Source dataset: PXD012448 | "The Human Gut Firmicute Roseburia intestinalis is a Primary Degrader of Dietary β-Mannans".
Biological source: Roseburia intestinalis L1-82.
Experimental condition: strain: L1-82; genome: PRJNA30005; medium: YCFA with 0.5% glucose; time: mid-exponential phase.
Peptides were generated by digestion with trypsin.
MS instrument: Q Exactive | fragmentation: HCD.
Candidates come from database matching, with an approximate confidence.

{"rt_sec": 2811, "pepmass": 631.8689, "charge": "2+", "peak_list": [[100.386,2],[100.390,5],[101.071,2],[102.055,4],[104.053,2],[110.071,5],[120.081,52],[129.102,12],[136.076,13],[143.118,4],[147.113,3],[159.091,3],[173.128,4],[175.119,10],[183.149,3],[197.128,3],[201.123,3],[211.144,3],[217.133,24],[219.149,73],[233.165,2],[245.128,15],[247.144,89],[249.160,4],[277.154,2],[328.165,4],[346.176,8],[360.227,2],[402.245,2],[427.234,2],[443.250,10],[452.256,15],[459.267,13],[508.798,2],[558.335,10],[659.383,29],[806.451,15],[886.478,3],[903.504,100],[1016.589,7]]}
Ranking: {"VFIPFTVGGGIR": "99%"}
Modified residues: none | Calculated mass: 1261.7183 Da | Share of listed intensity explained: 88%
What each peak is:
120.081 → F immonium
173.128 → int(TV-28)
175.119 → y1
183.149 → int(IP-28)
201.123 → int(TV)
211.144 → int(IP)
217.133 → int(PF-28)
219.149 → a2
245.128 → int(PF)
247.144 → b2
328.165 → int(PFT-18)
346.176 → int(PFT)
360.227 → b3
402.245 → y4
443.250 → y9-18^2
452.256 → y9^2
459.267 → y5
508.798 → y10^2
558.335 → y6
659.383 → y7
806.451 → y8
886.478 → y9-17
903.504 → y9
1016.589 → y10